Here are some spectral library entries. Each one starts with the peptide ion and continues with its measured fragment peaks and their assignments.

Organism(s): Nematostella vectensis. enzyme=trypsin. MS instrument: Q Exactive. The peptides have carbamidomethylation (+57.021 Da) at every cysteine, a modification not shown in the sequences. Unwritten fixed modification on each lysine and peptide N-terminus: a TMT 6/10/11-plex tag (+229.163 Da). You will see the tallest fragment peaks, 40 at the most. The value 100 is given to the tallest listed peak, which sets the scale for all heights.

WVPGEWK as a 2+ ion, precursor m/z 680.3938
110.071 | 9
120.080 | 3
136.075 | 3
158.135 | 4
159.091 | 3 W immonium
175.118 | 3
176.159 | 18
188.159 | 8
230.169 | 89 whole tag
248.179 | 7
284.122 | 4 int. PGE
301.242 | 2
329.237 | 4
340.164 | 3
358.227 | 3
376.274 | 20 y1+
388.253 | 16 a1+
405.224 | 3
416.247 | 77 b1+
423.238 | 3 y5++
470.201 | 3 int. PGEW
487.321 | 15 a2+
496.268 | 4
515.315 | 49 b2+
562.352 | 22 y2+
567.306 | 9
687.342 | 4
688.339 | 15
691.392 | 4 y3+
733.531 | 2
748.414 | 9 y4+
798.431 | 5 b5+
827.455 | 3 y5-H2O+
845.467 | 100 y5+
944.535 | 17 y6+
1048.672 | 2
1130.619 | 3
1184.620 | 2
1201.649 | 8
1202.648 | 23
Confidence in the match: confident, 99%

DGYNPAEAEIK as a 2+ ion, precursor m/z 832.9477
136.075 | 7 Y immonium
169.133 | 10
176.159 | 8
185.091 | 13
197.127 | 6
201.122 | 8
213.086 | 100
230.169 | 44 whole tag
298.174 | 6
326.169 | 33
345.195 | 12 b1+
357.157 | 5
376.274 | 33 y1+
402.217 | 7 b2+
433.295 | 14
461.237 | 6
489.357 | 11 y2+
537.285 | 8 a3+
547.337 | 8
565.279 | 9 b3+
604.259 | 10
618.399 | 4 y3+
634.369 | 17
651.327 | 6 a4+
679.321 | 19 b4+
689.436 | 8 y4+
705.405 | 14
728.384 | 6
859.425 | 4
865.435 | 19
976.453 | 4 b7+
986.566 | 11 y7+
1044.535 | 4
1061.556 | 26
1176.557 | 5
1177.561 | 11
1321.698 | 5
1340.649 | 5
1507.758 | 11
1647.874 | 6
Confidence in the match: confident, 99%

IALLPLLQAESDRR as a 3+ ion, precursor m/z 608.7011
101.071 | 7 Q immonium
112.087 | 8 R-NH3 immonium
175.118 | 29 y1+
183.148 | 9 int. LP-CO
185.128 | 6 int. AL
211.143 | 9 int. LP
230.169 | 21 whole tag
313.208 | 4 y2-H2O+
315.257 | 7 a1+
324.226 | 3 int. LLP
331.218 | 100 y2+
343.252 | 11 b1+
414.289 | 16 b2+
527.373 | 43 b3+
533.276 | 11 y4+
640.456 | 78 b4+
715.344 | 4 y6-H2O+
733.355 | 6 y6+
737.509 | 10 b5+
801.381 | 3
826.375 | 5
833.481 | 6
843.401 | 6 y7-H2O+
850.591 | 21 b6+
861.413 | 8 y7+
957.471 | 5 y8-NH3+
963.675 | 6 b7+
974.496 | 8 y8+
1010.520 | 3
1028.531 | 3
1058.634 | 3
1167.610 | 9 y10-NH3+
1184.632 | 15 y10+
1215.762 | 11
1297.715 | 4 y11+
1481.835 | 10 y13+
1493.868 | 4 b12+
1594.918 | 3
1666.953 | 20
1806.072 | 3
Confidence in the match: confident, 99%